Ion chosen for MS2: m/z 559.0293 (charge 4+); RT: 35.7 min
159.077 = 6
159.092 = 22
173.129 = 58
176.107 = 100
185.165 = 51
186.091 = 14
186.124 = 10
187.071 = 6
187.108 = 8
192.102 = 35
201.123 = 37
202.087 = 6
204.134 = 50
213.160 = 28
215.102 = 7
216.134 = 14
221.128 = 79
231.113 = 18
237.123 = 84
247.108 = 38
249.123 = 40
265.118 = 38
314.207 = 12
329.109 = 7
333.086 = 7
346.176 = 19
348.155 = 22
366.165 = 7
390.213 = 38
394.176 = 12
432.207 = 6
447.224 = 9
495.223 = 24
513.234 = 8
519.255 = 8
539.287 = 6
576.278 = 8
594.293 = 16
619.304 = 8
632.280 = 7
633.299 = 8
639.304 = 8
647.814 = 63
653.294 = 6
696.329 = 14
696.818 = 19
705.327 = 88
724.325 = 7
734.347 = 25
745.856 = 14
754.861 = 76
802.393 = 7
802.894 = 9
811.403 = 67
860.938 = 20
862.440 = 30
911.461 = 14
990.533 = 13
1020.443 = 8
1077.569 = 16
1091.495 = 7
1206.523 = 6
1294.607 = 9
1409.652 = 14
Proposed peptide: FTYTVLVDGC[Carbamidomethyl]SKKTNEWGK, almost certain, 99%
Modifications: carbamidomethylation on C10 | Formula: C100H153N25O31S | Matched intensity: 83% | Bond coverage: 17 of 18 | Order taken from the database: F1-T2
Ions assigned: 204.134 -> y2, 390.213 -> y3, 519.255 -> y4, 633.299 -> y5, 734.347 -> y6, 862.440 -> y7, 990.533 -> y8, 1077.569 -> y9, 539.287 -> y9++, 619.304 -> y10++, 647.814 -> y11++, 432.207 -> y11+++, 1409.652 -> y12, 705.327 -> y12++, 754.861 -> y13++, 811.403 -> y14++, 860.938 -> y15++, 911.461 -> y16++, 249.123 -> b2, 513.234 -> b4, 696.329 -> b18+++, 186.124 -> y2-H2O, 187.108 -> y2-NH3, 639.304 -> y11-NH3++, 696.818 -> y12-NH3++, 745.856 -> y13-H2O++, 802.393 -> y14-H2O++, 802.894 -> y14-NH3++, 231.113 -> b2-H2O, 394.176 -> b3-H2O, 495.223 -> b4-H2O, 594.293 -> b5-H2O, 221.128 -> a2, 173.129 -> int(TV-CO), 185.165 -> int(VL-CO), 201.123 -> int(TV), 213.160 -> int(VL), 215.102 -> int(VD), 216.134 -> int(SK), 237.123 -> int(TY-CO), 247.108 -> int(TY-H2O), 265.118 -> int(TY), 314.207 -> int(TVL), 333.086 -> int(DGC[Carbamidomethyl]), 348.155 -> int(TYT-H2O), 366.165 -> int(TYT), 159.092 -> W immonium

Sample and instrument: The analysed material came from Homo sapiens. Sample conditions: strain: primary adipose-derived stem cells; medium: StemPro E8 serum- and albumin-free medium; time: 24 h preconditioning; method: nanoUPLC C18 reversed phase, Q Exactive Plus, positive mode, label-free. Proteins were cut into peptides with trypsin. Precursor fragmentation: HCD.